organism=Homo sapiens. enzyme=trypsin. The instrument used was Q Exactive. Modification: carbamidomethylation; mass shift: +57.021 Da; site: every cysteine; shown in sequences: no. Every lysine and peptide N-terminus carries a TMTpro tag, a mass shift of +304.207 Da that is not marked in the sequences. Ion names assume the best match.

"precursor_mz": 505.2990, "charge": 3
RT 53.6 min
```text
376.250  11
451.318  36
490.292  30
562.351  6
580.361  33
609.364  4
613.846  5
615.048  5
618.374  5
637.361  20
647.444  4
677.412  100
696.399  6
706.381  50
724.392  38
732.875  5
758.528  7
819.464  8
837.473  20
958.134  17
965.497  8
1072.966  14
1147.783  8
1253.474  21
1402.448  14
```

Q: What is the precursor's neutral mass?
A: M = (m/z − 1.00728) × 3 = 1512.875 Da.

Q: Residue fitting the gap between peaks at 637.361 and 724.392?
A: The distance between the peaks is 87.031, which fits the residue mass of serine (S), 87.032.

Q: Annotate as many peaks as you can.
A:
b1: 376.25
y1: 451.32
b2: 490.29
y2-18: 562.35
y2: 580.36
a3: 609.36
b3: 637.36
y3: 677.41
a4: 696.40
b4-18: 706.38
b4: 724.39
b5-18: 819.46
b5: 837.47

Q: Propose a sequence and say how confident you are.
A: ANFSLPEK
Assignment confidence: 0.99